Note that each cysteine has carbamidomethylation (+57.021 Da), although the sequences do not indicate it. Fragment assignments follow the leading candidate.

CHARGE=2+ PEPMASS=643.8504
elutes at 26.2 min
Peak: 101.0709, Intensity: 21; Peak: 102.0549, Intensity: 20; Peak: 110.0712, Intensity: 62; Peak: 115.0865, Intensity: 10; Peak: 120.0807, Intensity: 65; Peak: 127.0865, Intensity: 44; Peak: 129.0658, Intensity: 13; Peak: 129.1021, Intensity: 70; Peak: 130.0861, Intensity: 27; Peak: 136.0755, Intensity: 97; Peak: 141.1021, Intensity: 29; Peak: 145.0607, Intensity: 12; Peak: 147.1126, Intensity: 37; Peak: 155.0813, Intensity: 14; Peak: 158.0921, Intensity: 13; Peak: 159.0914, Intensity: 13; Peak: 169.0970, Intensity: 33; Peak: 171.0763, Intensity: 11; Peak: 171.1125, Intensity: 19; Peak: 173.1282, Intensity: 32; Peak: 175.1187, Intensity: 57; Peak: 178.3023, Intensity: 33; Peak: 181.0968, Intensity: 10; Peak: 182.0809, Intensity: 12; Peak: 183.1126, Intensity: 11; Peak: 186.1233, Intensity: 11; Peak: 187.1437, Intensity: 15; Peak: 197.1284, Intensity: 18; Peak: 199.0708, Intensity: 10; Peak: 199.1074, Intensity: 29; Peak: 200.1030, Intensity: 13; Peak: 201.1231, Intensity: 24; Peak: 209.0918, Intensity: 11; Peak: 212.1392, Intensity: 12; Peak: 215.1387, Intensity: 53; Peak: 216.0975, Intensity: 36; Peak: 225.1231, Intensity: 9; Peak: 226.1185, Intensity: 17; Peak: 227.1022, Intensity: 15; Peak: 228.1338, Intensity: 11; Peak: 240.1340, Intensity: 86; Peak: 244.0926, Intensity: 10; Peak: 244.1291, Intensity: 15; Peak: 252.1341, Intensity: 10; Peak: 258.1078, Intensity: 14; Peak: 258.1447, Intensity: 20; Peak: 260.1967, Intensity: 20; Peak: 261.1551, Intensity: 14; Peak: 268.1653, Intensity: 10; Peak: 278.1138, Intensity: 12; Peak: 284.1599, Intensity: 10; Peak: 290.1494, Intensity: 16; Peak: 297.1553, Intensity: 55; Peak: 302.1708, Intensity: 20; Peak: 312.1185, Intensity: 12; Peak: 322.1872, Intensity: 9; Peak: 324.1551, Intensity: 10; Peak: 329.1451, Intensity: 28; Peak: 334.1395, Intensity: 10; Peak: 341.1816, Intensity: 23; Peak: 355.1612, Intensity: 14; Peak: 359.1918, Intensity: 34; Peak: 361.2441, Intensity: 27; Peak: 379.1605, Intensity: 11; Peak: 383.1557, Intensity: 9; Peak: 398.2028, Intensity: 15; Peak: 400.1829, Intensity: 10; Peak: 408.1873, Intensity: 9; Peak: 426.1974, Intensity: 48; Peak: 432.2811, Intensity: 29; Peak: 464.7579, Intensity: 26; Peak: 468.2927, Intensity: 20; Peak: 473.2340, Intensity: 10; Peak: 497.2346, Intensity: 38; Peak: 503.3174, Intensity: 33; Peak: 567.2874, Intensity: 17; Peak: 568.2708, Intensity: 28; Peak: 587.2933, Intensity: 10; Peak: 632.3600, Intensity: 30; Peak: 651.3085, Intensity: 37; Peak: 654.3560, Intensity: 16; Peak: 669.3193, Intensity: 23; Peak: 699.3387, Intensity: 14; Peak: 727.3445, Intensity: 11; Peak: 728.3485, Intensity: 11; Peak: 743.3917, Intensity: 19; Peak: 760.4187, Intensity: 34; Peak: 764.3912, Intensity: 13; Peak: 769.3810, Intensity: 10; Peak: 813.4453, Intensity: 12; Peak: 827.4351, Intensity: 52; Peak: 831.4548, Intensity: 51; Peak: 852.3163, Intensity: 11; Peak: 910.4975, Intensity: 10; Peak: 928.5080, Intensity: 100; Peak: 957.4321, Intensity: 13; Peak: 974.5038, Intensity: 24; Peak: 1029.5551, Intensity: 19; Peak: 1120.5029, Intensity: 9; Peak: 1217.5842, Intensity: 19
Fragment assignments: y_1 +K 147.1126, y_2 +L 260.1967, y_3 +T 361.2441, y_4 +A 432.2811, y_5 +A 503.3174, y_6 +E 632.3600, y_7 +Q 760.4187, y_8 +A 831.4548, y_9 +P 928.5080, y_9(2+) 464.7579, y_10 +T 1029.5551, b_2 +GS 145.0607, b_3 +I 258.1447, b_4 +T 359.1918, y_1-H2O 129.1021, y_1-NH3 130.0861, y_7-NH3 743.3917, y_8-H2O 813.4453, y_9-H2O 910.4975, b_3-H2O 240.1340, b_4-H2O 341.1816, int. AAT-H2O 226.1185, int. AAT 244.1291, int. SIT-H2O 284.1599, int. PAQ 297.1553, int. SIT 302.1708, int. AQE 329.1451, int. TPAQ 398.2028, int. AQEA 400.1829, int. PAQE 426.1974, int. PAQEA 497.2346, int. PAQEAA 568.2708, immonium Q 101.0709, immonium E 102.0549
Call: GSITPAQEAATLK
Confidence: 99%
Formula: C55H95N15O20 | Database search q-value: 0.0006 | Organism: Scylla paramamosain | Measured neutral mass: 1285.686 Da | Order taken from the database: G1-S2

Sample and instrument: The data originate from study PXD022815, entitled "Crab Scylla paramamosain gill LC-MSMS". The material is from Scylla paramamosain. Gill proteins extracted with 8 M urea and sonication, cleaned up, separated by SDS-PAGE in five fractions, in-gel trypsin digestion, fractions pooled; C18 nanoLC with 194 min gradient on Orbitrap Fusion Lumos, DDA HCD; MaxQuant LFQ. Proteins were cut into peptides with trypsin. Spectra were acquired by HCD fragmentation; the instrument was Orbitrap Fusion Lumos.